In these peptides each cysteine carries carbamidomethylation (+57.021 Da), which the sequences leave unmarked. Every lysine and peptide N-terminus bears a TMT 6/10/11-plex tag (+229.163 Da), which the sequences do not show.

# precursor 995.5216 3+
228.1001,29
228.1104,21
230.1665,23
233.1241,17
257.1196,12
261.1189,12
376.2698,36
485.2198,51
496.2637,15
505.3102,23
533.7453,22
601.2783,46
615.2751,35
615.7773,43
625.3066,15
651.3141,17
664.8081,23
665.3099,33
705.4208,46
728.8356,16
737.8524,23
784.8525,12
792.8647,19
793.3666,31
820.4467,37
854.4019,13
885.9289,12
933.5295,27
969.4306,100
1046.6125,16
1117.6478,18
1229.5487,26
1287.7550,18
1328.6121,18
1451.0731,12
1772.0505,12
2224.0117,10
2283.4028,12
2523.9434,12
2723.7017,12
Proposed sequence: EHEQTDPYVQQIAVAILDSLEK (almost certain)
Molecular formula: C127[13C]8H216N30[15N]2O43
Theoretical neutral mass: 2983.5908 Da
Explained intensity: 76%
Bond coverage: 17 of 21
Source protein: Protein zyg-11 homolog B (Zyg11b, Q3UFS0)
Neutral mass: 2983.543 Da
Assignments: {"b6": 969.4306, "b6 2+": 485.2198, "y4": 705.4208, "b8 2+ iso1": 615.7773, "y5": 820.4467, "y1": 376.2698, "b8 2+": 615.2751, "b9 2+ iso1": 665.3099, "b11 2+ iso1": 793.3666, "y6": 933.5295, "b8": 1229.5487, "y2": 505.3102, "b9 2+": 664.8081, "intact tag": 230.1665, "b7 2+": 533.7453, "b11 2+": 792.8647, "b9": 1328.6121, "y8": 1117.6478, "y10": 1287.7550, "int(PY-CO)": 233.1241, "b10 2+": 728.8356, "y7": 1046.6125, "b2": 496.2637, "b3": 625.3066, "b5": 854.4019, "int(QQ)": 257.1196, "int(PY)": 261.1189}

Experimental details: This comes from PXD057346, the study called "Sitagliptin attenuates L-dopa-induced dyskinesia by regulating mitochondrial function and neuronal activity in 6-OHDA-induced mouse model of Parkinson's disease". The sample analysed here came from Mus musculus. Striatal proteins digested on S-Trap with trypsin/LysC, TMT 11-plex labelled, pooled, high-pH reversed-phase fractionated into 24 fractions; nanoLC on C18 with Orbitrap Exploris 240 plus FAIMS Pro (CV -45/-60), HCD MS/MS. Conditions of this sample: run type: fraction series; material: striatum; mixed conditions: vehicle + L-dopa and sitagliptin + L-dopa; fraction: fraction 03. Digest: trypsin. MS2 spectra: HCD, acquired on Orbitrap Exploris 240.